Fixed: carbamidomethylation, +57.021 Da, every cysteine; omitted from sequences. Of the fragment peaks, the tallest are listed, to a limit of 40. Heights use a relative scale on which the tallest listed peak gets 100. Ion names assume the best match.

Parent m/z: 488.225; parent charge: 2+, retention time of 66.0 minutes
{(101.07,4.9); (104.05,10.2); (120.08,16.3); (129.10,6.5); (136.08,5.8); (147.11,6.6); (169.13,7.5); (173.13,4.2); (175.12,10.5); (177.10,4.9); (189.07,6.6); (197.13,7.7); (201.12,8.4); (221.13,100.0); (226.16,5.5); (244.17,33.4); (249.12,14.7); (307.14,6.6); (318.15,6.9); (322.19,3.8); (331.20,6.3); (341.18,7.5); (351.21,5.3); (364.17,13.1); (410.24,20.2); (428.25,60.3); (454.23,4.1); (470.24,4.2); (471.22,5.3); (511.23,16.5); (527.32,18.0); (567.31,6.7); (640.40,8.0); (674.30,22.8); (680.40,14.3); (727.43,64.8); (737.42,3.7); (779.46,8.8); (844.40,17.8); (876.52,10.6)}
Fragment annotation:
104.05	Imm-M
120.08	Imm-F
129.10	y1-H2O
136.08	Imm-Y
147.11	y1
189.07	b2
307.14	y2
364.17	y3
511.23	y4
674.30	y5
844.40	y7
Candidates, best first: {"MGIYFGCK": "almost certain, 99%"}
Modified residues: only the fixed ones
Chemical formula: C44H66N10O11S2
Bond coverage: 7 of 7
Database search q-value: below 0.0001
Observed mass: 974.435 Da
Order not fixed by the main ion series: none
Probable co-eluting peptide: VPVILGSYK [z=2] - b2 197.13, y4 454.23, y5 567.31, y6 680.40, y7 779.46, y8 876.52

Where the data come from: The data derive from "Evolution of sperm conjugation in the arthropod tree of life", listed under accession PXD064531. The sample: organism: Cuerna striata; material: spermatostyles (pooled from several males); extract: SDS-PAGE gel slice, in-gel tryptic digest; fraction: gel slice 2. The proteins were cleaved with trypsin. Source instrument: Orbitrap Fusion Lumos.